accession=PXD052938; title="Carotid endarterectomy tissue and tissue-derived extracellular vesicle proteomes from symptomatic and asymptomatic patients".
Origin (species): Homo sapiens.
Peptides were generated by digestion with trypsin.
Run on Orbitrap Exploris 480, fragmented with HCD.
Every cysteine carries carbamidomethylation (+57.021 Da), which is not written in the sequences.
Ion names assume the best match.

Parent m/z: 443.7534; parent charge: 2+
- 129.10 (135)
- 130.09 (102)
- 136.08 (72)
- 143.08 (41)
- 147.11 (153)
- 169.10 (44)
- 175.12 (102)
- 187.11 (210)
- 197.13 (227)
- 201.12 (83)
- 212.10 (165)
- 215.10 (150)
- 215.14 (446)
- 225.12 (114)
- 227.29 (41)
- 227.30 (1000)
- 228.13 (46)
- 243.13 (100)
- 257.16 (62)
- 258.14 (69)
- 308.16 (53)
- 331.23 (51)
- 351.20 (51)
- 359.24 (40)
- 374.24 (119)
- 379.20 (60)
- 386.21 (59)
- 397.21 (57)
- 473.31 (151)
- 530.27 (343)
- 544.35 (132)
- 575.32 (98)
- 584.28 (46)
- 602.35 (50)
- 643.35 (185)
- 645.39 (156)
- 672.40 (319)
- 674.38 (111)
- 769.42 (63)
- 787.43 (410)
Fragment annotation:
147.11,y(1)+
331.23,y(3)+
544.35,y(5)+
672.40,y(7)+
787.43,y(8)+
215.10,b(2)+
129.10,y(1)-H2O+
130.09,y(1)-NH3+
769.42,y(8)-H2O+
187.11,a(2)+
Peptide call: VDGANVALK (99%)
Theoretical neutral mass: 885.4920 Da; Precursor mass error: +0.3 ppm; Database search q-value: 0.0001; Protein: Protein transport protein Sec31A (SEC31A, O94979); Protein's organism: Homo sapiens; Stretches of unproven order: G3-A4, N5-V6, A7-L8